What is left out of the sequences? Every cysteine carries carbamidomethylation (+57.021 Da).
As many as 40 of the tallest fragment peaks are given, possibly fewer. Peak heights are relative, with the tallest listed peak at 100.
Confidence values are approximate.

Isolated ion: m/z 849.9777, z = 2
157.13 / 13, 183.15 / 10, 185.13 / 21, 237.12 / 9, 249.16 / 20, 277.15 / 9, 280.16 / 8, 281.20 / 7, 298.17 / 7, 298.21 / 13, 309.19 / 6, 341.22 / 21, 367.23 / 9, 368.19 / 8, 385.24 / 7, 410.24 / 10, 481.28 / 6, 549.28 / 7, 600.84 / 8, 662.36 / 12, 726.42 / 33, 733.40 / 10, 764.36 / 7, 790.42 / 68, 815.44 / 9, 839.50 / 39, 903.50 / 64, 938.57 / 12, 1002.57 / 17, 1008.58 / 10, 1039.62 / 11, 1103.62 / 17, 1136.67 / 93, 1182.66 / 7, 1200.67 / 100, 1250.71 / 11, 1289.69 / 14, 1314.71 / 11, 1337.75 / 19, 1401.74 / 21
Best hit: ALISNPTVIGAIM[Oxidation]VQR
Confidence: 99%
Next best: -
Mods: oxidation on M13; Chemical formula: C74H131N21O22S; Calculated monoisotopic mass: 1697.9498 Da; Precursor mass error: -5.3 ppm; Explained intensity: 85%; Cleavages seen: 11 of 15; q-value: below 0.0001; Order taken from the database: A1-L2, M13-R16
Peak annotations: 157.13 (a2), 185.13 (b2), 280.16 (int. PTV-18), 298.17 (int. PTV), 298.21 (b3), 341.22 (int. VIGA), 367.23 (b4-18), 385.24 (b4), 481.28 (b5-18), 549.28 (y4), 600.84 (y11(2+)), 662.36 (y5), 726.42 (y7-64), 733.40 (y6), 790.42 (y7), 839.50 (y8-64), 903.50 (y8), 938.57 (y9-64), 1002.57 (y9), 1039.62 (y10-64), 1103.62 (y10), 1136.67 (y11-64), 1182.66 (y11-18), 1200.67 (y11), 1250.71 (y12-64), 1314.71 (y12), 1337.75 (y13-64), 1401.74 (y13)

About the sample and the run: Digestion enzyme: trypsin. Peptides were fragmented with HCD and the spectra were recorded on Orbitrap Fusion Lumos.